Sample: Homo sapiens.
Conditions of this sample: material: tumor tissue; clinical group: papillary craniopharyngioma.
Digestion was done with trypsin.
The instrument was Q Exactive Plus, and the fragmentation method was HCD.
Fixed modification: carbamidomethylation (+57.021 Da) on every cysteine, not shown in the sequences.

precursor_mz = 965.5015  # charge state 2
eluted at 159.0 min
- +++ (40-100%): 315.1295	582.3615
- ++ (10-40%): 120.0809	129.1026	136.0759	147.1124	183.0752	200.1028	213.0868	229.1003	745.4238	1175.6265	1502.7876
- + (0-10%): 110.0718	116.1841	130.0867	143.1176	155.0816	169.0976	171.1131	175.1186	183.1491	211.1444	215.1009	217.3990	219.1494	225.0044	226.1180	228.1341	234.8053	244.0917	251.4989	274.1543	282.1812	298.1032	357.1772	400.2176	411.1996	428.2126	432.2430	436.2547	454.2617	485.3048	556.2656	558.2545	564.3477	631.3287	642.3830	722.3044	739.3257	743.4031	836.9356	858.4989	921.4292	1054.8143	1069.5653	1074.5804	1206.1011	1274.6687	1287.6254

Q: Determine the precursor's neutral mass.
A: Subtract 1.00728 from the m/z and multiply the result by 2: 1928.988 Da.

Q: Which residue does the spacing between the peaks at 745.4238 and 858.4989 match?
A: With a residue mass of 113.0841, leucine or isoleucine (L/I) matches the gap of 113.0751.

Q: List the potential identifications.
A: AQDLPMVTSELYPPQLK (prob. 0.99)

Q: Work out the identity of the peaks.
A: 129.1026 = y_1-H2O | 130.0867 = y_1-NH3 | 136.0759 = Imm-Y | 147.1124 = y_1 | 183.0752 = b_2-NH3 | 183.1491 = int. LP-CO | 200.1028 = b_2 | 211.1444 = int. LP | 226.1180 = int. PQ | 229.1003 = int. PM | 244.0917 = int. QD | 298.1032 = b_3-NH3 | 315.1295 = b_3 | 357.1772 = int. QDL | 400.2176 = a_4 | 428.2126 = b_4 | 436.2547 = int. PPQL | 485.3048 = y_4 | 582.3615 = y_5 | 745.4238 = y_6 | 858.4989 = y_7 | 1074.5804 = y_9 | 1175.6265 = y_10 | 1502.7876 = y_13

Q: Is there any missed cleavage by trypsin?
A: None.

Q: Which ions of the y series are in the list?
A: y1, y4, y5, y6, y7, y9, y10 and y13.